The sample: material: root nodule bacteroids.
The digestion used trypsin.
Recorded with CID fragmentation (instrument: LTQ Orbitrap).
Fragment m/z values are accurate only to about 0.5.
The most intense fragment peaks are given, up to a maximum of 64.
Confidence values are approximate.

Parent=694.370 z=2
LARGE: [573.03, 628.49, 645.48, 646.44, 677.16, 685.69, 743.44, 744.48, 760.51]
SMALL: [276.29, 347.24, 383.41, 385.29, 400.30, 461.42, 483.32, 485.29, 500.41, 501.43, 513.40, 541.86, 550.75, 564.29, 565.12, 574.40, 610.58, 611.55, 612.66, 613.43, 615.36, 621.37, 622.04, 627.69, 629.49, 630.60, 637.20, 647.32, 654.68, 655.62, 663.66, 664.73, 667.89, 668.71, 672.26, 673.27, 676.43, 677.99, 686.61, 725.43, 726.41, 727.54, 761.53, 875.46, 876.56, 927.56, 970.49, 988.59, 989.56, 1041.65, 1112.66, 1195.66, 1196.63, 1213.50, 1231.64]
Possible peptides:
#1 KDRIDDALNATR (99%)
Mods: none
Chemical formula: C56H98N20O21
Calculated monoisotopic mass: 1386.7215 Da
Share of listed intensity explained: 78%
Cleavages seen: 10 of 11
Residues whose order the peaks leave open: T11-R12
Ions assigned:
645.48  y6
573.03  y10^2
743.44  b6
685.69  precursor-18^2
760.51  y7
628.49  b5
646.44  y6+i
744.48  b6+i
630.60  y11^2
761.53  y7+i
725.43  b6-18
629.49  b5+i
988.59  y9
875.46  y8
574.40  y5
1195.66  b11-18
989.56  y9+i
400.30  b3
461.42  y4
1112.66  b10
927.56  b8
1041.65  b9
513.40  b4
276.29  y2
876.56  y8+i